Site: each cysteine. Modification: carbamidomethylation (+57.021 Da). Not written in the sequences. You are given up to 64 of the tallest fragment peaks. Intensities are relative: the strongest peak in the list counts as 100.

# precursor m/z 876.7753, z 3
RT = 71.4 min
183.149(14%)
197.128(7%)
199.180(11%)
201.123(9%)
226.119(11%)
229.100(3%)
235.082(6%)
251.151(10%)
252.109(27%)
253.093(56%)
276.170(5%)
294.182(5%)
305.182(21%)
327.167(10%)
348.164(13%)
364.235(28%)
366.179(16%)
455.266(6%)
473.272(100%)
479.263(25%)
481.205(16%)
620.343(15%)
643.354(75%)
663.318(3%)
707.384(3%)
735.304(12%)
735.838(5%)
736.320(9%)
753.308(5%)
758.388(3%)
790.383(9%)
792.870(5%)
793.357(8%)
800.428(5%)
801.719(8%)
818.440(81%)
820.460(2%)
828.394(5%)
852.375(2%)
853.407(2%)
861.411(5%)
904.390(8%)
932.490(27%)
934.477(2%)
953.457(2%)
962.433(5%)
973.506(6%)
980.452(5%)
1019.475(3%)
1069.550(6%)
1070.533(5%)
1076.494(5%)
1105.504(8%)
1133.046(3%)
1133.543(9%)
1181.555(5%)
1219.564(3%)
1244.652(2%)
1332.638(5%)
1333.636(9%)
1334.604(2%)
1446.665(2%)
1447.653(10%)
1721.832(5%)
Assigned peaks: y(3) +GTK 305.182; y(5) +PA 473.272; y(6) +F 620.343; y(8) +PT 818.440; y(9) +N 932.490; y(10) +H 1069.550; y(13) +DDF 1446.665; y(15) +FK 1721.832; y(15)++ 861.411; y(20)++ 1133.046; b(3) +ILH 364.235; b(4) +D 479.263; b(6) +LD 707.384; y(5)-H2O 455.266; y(8)-H2O 800.428; a(2) 199.180; internal-TV 201.123; internal-PAG 226.119; internal-LH 251.151; internal-HN 252.109; internal-HD 253.093; internal-FK 276.170; internal-PAGT 327.167; internal-LHD 366.179; internal-HDLD 481.205
Putative peptide: ILHDLDTVFKDDFHNPTFPAGTK (prob. 99%)
Formula: C121H178N30O36 | Explained intensity: 63% | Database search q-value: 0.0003 | Measured neutral mass: 2627.304 Da

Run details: In terms of species, the sample is from Arabidopsis thaliana. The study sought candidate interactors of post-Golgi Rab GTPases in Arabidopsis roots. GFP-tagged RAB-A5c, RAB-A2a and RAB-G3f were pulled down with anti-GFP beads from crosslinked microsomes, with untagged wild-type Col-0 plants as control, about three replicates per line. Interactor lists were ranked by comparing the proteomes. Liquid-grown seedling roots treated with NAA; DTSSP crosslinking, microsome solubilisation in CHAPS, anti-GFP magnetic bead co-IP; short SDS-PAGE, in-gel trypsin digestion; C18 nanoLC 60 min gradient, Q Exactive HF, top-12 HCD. Digestion enzyme: trypsin.